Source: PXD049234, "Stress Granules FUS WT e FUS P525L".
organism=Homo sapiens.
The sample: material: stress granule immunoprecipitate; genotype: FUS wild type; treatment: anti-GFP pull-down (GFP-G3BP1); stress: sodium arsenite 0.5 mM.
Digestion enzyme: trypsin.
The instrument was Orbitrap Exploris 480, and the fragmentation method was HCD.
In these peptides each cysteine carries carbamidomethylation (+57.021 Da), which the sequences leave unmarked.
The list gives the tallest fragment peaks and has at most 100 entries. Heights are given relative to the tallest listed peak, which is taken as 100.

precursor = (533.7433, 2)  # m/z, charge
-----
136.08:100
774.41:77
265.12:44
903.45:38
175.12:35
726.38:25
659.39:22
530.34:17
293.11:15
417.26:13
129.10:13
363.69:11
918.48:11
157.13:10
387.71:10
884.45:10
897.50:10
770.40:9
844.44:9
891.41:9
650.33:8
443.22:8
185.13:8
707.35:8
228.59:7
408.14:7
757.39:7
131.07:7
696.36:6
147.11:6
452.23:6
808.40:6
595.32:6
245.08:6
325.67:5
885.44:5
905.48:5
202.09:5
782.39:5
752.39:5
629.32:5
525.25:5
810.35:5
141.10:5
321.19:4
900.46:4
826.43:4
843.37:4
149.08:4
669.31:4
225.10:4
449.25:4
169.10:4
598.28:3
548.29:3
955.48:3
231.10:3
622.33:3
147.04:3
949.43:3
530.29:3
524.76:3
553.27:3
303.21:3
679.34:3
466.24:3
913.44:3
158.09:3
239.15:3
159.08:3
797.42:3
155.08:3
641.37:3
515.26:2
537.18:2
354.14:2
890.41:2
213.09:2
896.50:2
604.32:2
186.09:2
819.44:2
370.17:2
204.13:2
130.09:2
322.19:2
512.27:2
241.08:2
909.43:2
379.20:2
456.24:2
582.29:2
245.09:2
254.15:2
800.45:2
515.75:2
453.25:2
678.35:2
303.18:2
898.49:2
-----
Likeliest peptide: EETGPSYQR 99%
Modifications: none | Calculated mass: 1065.4727 Da | Intensity explained: 23% | Backbone bonds with an ion: 7 of 8 | Taxon: Homo sapiens | Precursor neutral mass: 1065.472 Da | Order not fixed by the main ion series: none
Ion assignments: 136.08 [Y immonium]; 175.12 [y1]; 650.33 [y5]; 707.35 [y6]; 808.40 [y7]; 325.67 [y5^2]; 231.10 [a2]; 553.27 [y4]; 466.24 [y3]; 158.09 [y1-NH3]; 241.08 [b2-H2O]; 303.18 [y2]